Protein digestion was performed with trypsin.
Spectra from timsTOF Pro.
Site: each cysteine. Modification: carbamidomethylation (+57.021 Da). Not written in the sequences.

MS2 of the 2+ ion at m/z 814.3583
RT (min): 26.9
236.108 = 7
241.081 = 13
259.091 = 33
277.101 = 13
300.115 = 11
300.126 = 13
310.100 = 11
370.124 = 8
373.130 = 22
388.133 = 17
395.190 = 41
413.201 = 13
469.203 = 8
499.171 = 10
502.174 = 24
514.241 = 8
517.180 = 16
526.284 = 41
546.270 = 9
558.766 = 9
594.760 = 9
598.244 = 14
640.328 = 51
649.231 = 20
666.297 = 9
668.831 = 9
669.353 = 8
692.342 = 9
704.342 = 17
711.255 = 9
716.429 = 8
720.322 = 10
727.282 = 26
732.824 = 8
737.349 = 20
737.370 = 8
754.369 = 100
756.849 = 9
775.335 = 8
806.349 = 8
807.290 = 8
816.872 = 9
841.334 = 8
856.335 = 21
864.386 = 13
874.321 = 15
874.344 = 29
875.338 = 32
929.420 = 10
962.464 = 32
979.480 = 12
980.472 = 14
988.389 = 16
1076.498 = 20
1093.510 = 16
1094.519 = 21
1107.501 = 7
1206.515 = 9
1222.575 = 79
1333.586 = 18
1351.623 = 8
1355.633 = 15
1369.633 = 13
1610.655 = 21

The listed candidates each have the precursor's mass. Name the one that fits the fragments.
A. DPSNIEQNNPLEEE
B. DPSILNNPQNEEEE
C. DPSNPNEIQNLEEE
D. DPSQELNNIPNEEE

Answer: B
The b and y ions that match come to 4 for A, 13 for B, 4 for C and 4 for D.

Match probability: 99%
Marked peaks: 754.37 = b7; 1222.58 = b11; 640.33 = b6; 526.28 = b5; 395.19 = b4-H2O; 259.09 = y2-H2O; 962.46 = b9-NH3; 874.34 = y7; 727.28 = int PQNEEE; 502.17 = int NEEE; 856.34 = y7-H2O; 1094.52 = b10 13C; 649.23 = y5; 737.35 = b7-NH3; 1076.50 = b10-NH3; 1333.59 = b12-H2O; 388.13 = y3-H2O; 517.18 = y4-H2O; 988.39 = y8; 1093.51 = b10; 598.24 = int PQNEE; 277.10 = y2; 413.20 = b4; 979.48 = b9; 300.12 = b3; 469.20 = int PQNE; 1351.62 = b12